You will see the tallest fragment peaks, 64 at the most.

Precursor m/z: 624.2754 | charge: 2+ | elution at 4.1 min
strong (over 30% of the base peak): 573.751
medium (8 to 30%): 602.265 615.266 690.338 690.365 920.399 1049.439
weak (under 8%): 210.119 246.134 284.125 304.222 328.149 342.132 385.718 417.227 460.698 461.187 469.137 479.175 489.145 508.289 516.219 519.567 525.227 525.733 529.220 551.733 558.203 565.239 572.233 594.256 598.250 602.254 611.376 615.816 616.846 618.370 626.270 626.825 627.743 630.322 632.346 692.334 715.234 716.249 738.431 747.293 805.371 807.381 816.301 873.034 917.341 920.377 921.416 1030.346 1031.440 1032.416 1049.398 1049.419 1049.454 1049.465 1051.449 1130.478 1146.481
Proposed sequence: TPEDDEEEKR (secure)
Modified residues: none
Chemical formula: C49H78N14O24
Theoretical neutral mass: 1246.5313 Da
Matched intensity: 57%
Interpreted peaks: 328.149 (b(3)), 342.132 (PED internal), 460.698 (y(7)^2), 489.145 (EDDE internal), 516.219 (y(8)-18^2), 525.227 (y(8)^2), 525.733 (y(8)^2 iso1), 558.203 (b(5)), 565.239 (y(9)-17^2), 573.751 (y(9)^2), 615.266 (prec-18^2), 690.338 (y(5)), 805.371 (y(6)), 816.301 (b(7)), 920.399 (y(7)), 1031.440 (y(8)-18), 1032.416 (y(8)-17), 1049.439 (y(8)), 1146.481 (y(9))

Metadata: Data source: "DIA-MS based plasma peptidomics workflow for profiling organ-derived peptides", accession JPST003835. Material from Mus musculus was analysed. A protease was not used on the sample before the peptides were measured. Note that the instrument was timsTOF HT.